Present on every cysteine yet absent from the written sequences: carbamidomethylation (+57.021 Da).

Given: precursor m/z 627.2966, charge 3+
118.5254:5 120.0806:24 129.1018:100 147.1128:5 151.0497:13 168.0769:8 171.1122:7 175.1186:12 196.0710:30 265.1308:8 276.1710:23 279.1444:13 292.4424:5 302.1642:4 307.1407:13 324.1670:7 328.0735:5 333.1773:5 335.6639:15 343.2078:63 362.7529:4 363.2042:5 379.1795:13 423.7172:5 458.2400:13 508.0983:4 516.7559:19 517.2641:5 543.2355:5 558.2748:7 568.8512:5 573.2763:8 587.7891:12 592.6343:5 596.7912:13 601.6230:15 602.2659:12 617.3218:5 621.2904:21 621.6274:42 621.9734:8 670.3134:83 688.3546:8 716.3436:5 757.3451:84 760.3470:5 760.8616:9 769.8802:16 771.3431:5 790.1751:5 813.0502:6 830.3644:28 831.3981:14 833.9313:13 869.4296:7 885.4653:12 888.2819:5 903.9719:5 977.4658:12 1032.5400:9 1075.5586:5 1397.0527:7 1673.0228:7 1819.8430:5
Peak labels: y(1) +R at 175.1186 | y(3) +PA at 343.2078 | y(4) +D at 458.2400 | y(6) +PD at 670.3134 | y(6)++ at 335.6639 | y(7) +S at 757.3451 | y(7)++ at 379.1795 | y(9)++ +FK at 516.7559 | y(13)-H2O++ at 760.8616 | b(2)-H2O at 196.0710 | b(3)-H2O at 324.1670 | b(7)-H2O at 830.3644 | b(10)-H2O++ at 596.7912 | b(13)-H2O++ at 760.3470 | precursor-H2O+++ at 621.2904 | precursor-NH3+++ at 621.6274 | internal-FK at 276.1710 | internal-FKS at 363.2042 | F immonium at 120.0806
Ranked matches: {"[Acetyl]-NGKYDLDFKSPDDPAR": 0.90}
Chemical formula: C82H122N22O29; Calculated mass: 1878.8748 Da; Mass error: -3.6 ppm; Bonds covered: 6 of 15; From protein: Beta-enolase (ENO3, P13929); Residues: 254-269; Taxon: Homo sapiens; Precursor neutral mass: 1878.868 Da; Order not fixed by the main ion series: N1-D7, F8-K9, P11-D12, P14-A15

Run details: The sample comes from Homo sapiens. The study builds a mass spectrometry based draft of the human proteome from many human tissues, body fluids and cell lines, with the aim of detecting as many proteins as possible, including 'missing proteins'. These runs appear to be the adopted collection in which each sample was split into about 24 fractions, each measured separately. Proteins were digested with trypsin. Fragmentation type: HCD.